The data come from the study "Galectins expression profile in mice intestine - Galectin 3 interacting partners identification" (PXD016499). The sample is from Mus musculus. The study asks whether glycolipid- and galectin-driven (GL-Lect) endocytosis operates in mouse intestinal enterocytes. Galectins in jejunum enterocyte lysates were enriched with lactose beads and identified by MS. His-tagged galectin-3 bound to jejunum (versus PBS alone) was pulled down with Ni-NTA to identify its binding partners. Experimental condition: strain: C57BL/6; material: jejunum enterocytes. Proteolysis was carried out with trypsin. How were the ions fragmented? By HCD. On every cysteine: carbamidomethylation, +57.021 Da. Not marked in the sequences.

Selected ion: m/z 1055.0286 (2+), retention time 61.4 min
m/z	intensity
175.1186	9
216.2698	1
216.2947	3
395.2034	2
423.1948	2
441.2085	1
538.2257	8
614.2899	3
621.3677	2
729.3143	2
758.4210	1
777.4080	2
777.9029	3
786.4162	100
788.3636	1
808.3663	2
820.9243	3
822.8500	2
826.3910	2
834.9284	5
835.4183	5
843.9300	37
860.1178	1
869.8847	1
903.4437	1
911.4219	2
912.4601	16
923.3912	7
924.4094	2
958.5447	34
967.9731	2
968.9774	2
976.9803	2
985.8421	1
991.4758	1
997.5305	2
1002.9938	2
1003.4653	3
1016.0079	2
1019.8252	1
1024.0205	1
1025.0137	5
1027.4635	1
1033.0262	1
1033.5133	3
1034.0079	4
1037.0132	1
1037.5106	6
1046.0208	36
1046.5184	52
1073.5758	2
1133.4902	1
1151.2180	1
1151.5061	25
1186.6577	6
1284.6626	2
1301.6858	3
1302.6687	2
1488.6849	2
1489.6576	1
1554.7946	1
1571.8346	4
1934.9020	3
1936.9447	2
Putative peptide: VGEHN[+0.9840]GGRDLDSLHSFVLR
Probability correct: 0.99
Precursor error: +1.3 ppm
Bonds covered: 13 of 18
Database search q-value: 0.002
Source protein: Thioredoxin domain-containing protein 5 (Txndc5, Q91W90)
Order taken from the database: V1-G2, G6-R8, S12-L13, F16-V17
Labelled peaks: 175.12 y1 | 621.37 y5 | 758.42 y6 | 958.54 y8 | 1073.58 y9 | 1186.66 y10 | 1301.69 y11 | 1571.83 y14 | 786.42 y14^2 | 843.93 y15^2 | 912.46 y16^2 | 976.98 y17^2 | 423.19 b4 | 538.23 b5 | 808.37 b8 | 923.39 b9 | 1151.51 b11 | 1488.68 b14 | 788.36 b15^2 | 911.42 b17^2 | 1934.90 b18 | 967.97 b18^2 | 1284.66 y11-17 | 1554.79 y14-17 | 777.41 y14-18^2 | 777.90 y14-17^2 | 834.93 y15-18^2 | 835.42 y15-17^2 | 903.44 y16-18^2 | 1133.49 b11-18 | 395.20 a4 | 1046.02 precursor-18^2 | 1046.52 precursor-17^2